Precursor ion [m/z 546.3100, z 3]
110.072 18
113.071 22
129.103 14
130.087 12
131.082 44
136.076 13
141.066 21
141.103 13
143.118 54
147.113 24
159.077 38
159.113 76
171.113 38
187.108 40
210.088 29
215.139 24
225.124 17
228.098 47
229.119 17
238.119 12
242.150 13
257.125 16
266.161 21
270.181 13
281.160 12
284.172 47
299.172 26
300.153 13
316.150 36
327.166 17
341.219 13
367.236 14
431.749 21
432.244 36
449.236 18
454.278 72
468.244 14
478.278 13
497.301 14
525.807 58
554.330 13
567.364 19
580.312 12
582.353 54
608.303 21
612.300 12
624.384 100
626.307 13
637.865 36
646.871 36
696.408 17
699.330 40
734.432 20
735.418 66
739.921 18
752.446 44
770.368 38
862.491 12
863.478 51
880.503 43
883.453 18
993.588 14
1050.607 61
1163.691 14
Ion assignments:
- 147.113: y1
- 284.172: y2
- 454.278: y4
- 567.364: y5
- 624.384: y6
- 752.446: y7
- 880.503: y8
- 993.588: y9
- 497.301: y9(2+)
- 1050.607: y10
- 525.807: y10(2+)
- 1163.691: y11
- 582.353: y11(2+)
- 646.871: y12(2+)
- 696.408: y13(2+)
- 739.921: y14(2+)
- 159.077: b2
- 129.103: y1-H2O
- 130.087: y1-NH3
- 266.161: y2-H2O
- 735.418: y7-NH3
- 863.478: y8-NH3
- 432.244: y8-NH3(2+)
- 637.865: y12-H2O(2+)
- 141.066: b2-H2O
- 228.098: b3-H2O
- 327.166: b4-H2O
- 131.082: a2
- 143.118: internal LG-CO
- 159.113: internal SV-CO
- 171.113: internal LG
- 187.108: internal SV
- 229.119: internal VE
- 242.150: internal LQ
- 257.125: internal QQ
- 299.172: internal GLQ
- 300.153: internal ELG
- 316.150: internal SVE
- 341.219: internal GIGL
- 110.072: Imm-H
Sequences that fit:
1. GTSVELGLQQGIGLHK [90%]
PTMs: none
Molecular formula: C71H121N21O23
Share of listed intensity explained: 76%
Cleavages seen: 13 of 15
Organism: Homo sapiens
Precursor neutral mass: 1635.908 Da

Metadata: Biological source: Homo sapiens. Precursor fragmentation: HCD.